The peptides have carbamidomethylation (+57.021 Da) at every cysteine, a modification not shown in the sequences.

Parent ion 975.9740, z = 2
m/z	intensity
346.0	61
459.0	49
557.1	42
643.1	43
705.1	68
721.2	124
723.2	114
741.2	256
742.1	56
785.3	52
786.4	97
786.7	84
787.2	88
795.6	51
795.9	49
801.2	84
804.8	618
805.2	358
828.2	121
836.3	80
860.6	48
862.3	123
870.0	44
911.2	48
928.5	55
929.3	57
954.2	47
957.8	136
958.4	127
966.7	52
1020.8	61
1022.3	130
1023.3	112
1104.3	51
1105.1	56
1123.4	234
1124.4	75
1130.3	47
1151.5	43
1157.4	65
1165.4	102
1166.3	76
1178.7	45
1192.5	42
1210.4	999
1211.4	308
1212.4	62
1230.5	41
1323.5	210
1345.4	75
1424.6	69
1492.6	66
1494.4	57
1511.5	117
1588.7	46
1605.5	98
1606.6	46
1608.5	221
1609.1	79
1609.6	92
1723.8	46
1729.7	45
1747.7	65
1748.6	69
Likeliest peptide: AGVDPSTISTWDDFIAAGK
Probability correct: 99%
Elemental formula: C87H131N21O30
Bonds covered: 14 of 18
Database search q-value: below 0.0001
Assignments: 346.0 is y(4), 459.0 is y(5), 721.2 is y(7), 836.3 is y(8), 1022.3 is y(9), 1123.4 is y(10), 1210.4 is y(11), 1323.5 is y(12), 1424.6 is y(13), 1511.5 is y(14), 1608.5 is y(15), 804.8 is y(15)^2, 862.3 is y(16)^2, 741.2 is b(8), 828.2 is b(9), 929.3 is b(10), 1230.5 is b(12), 1345.4 is b(13), 1492.6 is b(14), 1605.5 is b(15), 1747.7 is b(17), 1192.5 is y(11)-H2O, 723.2 is b(8)-H2O, 911.2 is b(10)-H2O, 1729.7 is b(17)-H2O, 742.1 is b(8) M+1, 1124.4 is y(10) M+1, 1211.4 is y(11) M+1, 1606.6 is b(15) M+1, 1748.6 is b(17) M+1

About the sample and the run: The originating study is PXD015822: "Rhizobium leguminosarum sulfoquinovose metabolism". Sample from Rhizobium cf. leguminosarum. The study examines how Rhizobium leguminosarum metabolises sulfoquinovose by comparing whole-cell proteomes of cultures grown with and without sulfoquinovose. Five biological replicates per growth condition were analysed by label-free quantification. The sample: material: whole cell lysate; treatment: sulfoquinovose. Digestion of the proteins employed trypsin. Instrument: LTQ Orbitrap Elite; fragmentation: CID. The fragment scans are low resolution (about ±0.5 m/z).